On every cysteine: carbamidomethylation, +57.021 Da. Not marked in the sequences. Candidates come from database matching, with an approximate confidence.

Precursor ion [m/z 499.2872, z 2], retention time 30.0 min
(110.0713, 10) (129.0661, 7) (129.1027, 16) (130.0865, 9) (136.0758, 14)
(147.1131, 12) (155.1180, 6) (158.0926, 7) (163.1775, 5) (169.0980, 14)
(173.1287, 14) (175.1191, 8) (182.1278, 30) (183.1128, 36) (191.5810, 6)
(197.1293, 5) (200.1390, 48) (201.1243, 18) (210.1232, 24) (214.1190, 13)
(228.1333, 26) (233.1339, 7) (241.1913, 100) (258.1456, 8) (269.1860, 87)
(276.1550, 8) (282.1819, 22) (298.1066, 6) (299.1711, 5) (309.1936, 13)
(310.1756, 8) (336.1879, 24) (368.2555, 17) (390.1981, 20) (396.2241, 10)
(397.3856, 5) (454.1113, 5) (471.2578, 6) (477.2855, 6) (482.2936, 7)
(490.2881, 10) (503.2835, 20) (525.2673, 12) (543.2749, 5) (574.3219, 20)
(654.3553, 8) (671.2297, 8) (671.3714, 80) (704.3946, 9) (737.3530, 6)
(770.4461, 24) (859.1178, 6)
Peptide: QVVPALNEK
How sure: high
Modified residues: none; Elemental formula: C44H76N12O14; Error: -0.5 ppm; Explained intensity: 50%; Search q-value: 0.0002; Taxon: Homo sapiens; Neutral mass: 996.560 Da; Order not shown by the fragments: Q1-V2
Ions assigned: 129.1027 = y1-H2O | 130.0865 = y1-NH3 | 147.1131 = y1 | 169.0980 = int PA | 197.1293 = int VP | 200.1390 = a2 | 210.1232 = b2-H2O | 228.1333 = b2 | 258.1456 = y2-H2O | 276.1550 = y2 | 282.1819 = int PAL | 299.1711 = int ALN | 309.1936 = b3-H2O | 310.1756 = b3-NH3 | 336.1879 = y6++ | 390.1981 = y3 | 396.2241 = int PALN | 477.2855 = b5-H2O | 490.2881 = precursor-H2O++ | 503.2835 = y4 | 525.2673 = int PALNE | 574.3219 = y5 | 654.3553 = y6-NH3 | 671.3714 = y6 | 770.4461 = y7

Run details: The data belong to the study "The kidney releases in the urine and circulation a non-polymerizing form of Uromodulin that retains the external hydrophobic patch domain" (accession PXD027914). Organism of origin: Homo sapiens. Sample conditions: material: urine; method: Orbitrap Exploris 480, FAIMS 3 compensation voltages, 180 min gradient. The sample was digested using trypsin. Fragmentation by HCD.